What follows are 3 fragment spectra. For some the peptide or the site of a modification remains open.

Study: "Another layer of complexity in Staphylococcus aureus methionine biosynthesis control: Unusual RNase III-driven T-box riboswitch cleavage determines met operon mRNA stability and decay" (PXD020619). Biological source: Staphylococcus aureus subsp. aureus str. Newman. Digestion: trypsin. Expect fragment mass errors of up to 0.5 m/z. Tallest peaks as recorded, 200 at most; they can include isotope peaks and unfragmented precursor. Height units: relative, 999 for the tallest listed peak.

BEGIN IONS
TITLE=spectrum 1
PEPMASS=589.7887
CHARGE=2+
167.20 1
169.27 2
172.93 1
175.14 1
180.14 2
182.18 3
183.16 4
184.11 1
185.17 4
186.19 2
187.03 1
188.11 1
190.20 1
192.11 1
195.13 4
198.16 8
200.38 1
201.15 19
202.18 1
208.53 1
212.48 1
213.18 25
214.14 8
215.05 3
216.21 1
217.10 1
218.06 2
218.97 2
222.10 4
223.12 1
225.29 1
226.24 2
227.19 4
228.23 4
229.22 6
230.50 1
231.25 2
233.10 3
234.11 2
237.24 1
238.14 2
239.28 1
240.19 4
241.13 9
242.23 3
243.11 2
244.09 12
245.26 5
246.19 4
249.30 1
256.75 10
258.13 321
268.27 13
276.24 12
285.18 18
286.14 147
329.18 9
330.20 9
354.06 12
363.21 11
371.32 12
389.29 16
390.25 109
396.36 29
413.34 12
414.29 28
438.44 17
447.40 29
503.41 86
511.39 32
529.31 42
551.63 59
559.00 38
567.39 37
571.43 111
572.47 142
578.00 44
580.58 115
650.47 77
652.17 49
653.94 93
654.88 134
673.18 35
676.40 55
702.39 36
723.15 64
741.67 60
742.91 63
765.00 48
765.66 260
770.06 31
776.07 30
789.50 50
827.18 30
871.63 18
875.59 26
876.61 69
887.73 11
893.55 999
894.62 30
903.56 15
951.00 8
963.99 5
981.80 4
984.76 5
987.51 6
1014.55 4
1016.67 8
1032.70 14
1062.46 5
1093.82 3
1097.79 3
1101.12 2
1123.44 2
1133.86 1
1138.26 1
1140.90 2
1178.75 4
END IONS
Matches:
* (+57.02)-DIQDFINEK - medium, 70%
Fragment assignments: 390.25: y3, 503.41: y4, 650.47: y5, 765.66: y6, 893.55: y7, 447.40: y7++, 286.14: b2, 414.29: b3, 529.31: b4, 676.40: b5, 789.50: b6, 876.61: y7-NH3, 396.36: b3-H2O, 511.39: b4-H2O, 258.13: a2, 894.62: y7 isotope

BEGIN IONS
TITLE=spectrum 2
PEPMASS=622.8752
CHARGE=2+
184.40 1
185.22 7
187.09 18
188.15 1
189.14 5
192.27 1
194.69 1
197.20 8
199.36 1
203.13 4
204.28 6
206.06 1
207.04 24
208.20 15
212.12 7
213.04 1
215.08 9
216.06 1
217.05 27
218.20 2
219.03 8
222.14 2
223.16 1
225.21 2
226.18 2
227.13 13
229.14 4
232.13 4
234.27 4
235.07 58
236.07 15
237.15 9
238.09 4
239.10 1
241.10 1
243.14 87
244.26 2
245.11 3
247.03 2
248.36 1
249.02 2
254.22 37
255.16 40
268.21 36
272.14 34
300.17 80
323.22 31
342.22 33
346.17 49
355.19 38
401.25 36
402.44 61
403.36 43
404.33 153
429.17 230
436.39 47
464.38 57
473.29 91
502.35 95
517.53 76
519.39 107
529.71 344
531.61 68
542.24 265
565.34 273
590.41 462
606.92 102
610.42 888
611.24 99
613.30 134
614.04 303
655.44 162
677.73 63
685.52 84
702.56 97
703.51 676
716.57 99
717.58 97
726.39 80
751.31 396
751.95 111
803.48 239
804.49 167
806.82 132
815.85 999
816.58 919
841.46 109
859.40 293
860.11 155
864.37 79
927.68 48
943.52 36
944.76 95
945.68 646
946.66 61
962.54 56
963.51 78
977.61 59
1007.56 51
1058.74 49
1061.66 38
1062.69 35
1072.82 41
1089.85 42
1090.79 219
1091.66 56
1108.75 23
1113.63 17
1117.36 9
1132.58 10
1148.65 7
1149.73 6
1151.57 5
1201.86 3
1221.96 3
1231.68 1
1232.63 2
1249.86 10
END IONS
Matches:
* DAIELIADK(+8.01)IK(+8.01) - high, 99%
Fragment assignments: 268.21: y2, 404.33: y3, 519.39: y4, 590.41: y5, 703.51: y6, 816.58: y7, 945.68: y8, 473.29: y8++, 1058.74: y9, 529.71: y9++, 565.34: y10++, 300.17: b3, 429.17: b4, 542.24: b5, 655.44: b6, 726.39: b7, 841.46: b8, 977.61: b9, 1090.79: b10, 502.35: y4-NH3, 685.52: y6-H2O, 927.68: y8-H2O, 272.14: a3, 401.25: a4, 614.04: precursor-H2O++, 946.66: y8 isotope, 1091.66: b10 isotope

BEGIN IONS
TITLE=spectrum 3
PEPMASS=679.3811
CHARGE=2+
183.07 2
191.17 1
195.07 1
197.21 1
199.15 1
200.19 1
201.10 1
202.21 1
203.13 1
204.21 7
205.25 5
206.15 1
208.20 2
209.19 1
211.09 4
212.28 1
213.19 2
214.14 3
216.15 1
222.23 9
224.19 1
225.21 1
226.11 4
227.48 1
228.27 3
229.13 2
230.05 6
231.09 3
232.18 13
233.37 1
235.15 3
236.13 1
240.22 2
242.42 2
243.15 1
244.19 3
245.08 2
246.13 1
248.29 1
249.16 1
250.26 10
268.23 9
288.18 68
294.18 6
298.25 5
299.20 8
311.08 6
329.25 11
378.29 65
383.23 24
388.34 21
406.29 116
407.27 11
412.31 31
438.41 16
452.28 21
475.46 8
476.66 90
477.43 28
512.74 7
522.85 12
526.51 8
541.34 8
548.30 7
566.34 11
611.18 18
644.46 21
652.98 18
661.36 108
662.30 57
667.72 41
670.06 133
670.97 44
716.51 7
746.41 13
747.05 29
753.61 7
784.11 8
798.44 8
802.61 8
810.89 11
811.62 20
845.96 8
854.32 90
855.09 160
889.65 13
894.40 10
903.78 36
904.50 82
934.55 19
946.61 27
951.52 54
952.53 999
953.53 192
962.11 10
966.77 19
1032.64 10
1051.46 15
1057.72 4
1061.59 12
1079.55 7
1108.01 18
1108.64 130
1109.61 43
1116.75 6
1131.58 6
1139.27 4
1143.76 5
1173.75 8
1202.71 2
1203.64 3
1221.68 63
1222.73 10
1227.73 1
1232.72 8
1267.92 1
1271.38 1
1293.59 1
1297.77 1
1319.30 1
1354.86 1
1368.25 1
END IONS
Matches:
* K(+8.01)IGVPGEQELGGR(+10.01) - low, 60%
* K(+8.01)LGVPGEQELGGR(+10.01) - very low, 35%
The sequence fits with Ile and with Leu.
Fragment assignments, taking the likeliest candidate: 412.31: y4, 952.53: y9, 476.66: y9++, 1108.64: y11, 1221.68: y12, 406.29: b4, 946.61: b9, 388.34: b4-H2O, 378.29: a4, 407.27: b4 isotope, 953.53: y9 isotope, 1109.61: y11 isotope, 1222.73: y12 isotope